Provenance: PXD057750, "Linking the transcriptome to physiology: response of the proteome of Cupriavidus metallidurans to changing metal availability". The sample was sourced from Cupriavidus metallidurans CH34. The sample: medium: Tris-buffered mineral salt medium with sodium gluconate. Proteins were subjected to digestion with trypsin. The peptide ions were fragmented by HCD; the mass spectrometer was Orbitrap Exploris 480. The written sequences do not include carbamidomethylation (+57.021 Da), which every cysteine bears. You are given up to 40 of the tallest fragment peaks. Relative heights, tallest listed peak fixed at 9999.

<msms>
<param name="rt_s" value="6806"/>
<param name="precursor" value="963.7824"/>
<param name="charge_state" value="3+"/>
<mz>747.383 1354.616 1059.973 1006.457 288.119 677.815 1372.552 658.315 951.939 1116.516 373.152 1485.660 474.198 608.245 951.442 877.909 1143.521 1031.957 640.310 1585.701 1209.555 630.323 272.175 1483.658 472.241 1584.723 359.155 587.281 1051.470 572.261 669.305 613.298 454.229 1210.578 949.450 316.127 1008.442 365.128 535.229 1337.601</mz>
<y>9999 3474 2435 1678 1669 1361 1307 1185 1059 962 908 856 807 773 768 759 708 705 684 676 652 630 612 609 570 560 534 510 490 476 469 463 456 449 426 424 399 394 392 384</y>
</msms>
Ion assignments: 747.383: y7, 949.450: y9, 1006.457: y10, 1143.521: y11, 572.261: y11++, 1354.616: y13, 677.815: y13++, 1483.658: y14, 1584.723: y15, 877.909: y17++, 951.442: y18++, 1059.973: y20++, 1116.516: y21++, 1209.555: y22++, 472.241: b5, 658.315: b6, 1337.601: y13-NH3, 669.305: y13-NH3++, 1051.470: y20-NH3++, 454.229: b5-H2O, 640.310: b6-H2O, 630.323: a6, 288.119: TGE internal, 316.127: EW internal, 359.155: ATGE internal, 365.128: GCF internal, 373.152: GEW internal, 474.198: TGEW internal, 608.245: PNHGSD internal, 951.939: y18++ M+1
Likeliest peptide: LATGEWIGCFGLTEPNHGSDPGSMVTR (0.90)
PTMs: only the fixed ones; Elemental formula: C124H189N35O41S2; Theoretical neutral mass: 2888.3222 Da; Precursor error: +1.1 ppm; Intensity explained: 85%; Backbone bonds with an ion: 12 of 26; Protein: glutaryl-CoA dehydrogenase (ETF) (gcdH, Q1LJZ8); Order not shown by the fragments: L1-E5, G8-C9, G11-L12, P15-N16, S19-D20, P21-R27